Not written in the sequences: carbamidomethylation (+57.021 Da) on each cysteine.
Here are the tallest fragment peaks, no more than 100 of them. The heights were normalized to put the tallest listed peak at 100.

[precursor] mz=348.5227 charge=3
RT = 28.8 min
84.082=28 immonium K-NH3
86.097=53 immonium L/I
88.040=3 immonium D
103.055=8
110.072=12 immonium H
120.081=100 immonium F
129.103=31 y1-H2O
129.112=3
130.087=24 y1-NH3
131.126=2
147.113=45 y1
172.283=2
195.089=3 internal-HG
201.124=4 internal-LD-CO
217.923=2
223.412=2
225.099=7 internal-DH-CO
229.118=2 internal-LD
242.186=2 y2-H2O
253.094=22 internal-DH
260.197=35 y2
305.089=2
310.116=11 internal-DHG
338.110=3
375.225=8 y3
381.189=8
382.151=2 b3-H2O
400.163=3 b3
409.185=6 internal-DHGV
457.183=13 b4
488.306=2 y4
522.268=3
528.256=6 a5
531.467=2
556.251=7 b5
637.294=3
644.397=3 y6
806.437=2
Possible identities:
* FDHGVLDIK (99%)
Modified residues: none
Molecular formula: C48H74N12O14
Calculated mass: 1042.5447 Da
Bonds covered: 6 of 8
Protein match: SHSP domain-containing protein (SMACR_09240, A0A8S8ZPG0)
Order taken from the database: F1-H3

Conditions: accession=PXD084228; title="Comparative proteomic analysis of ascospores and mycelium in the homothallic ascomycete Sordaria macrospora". Sample organism: Sordaria macrospora. Experimental condition: genotype: wild type; medium: SWG medium. Protease used: trypsin. Instrument and fragmentation method: Q Exactive HF, HCD.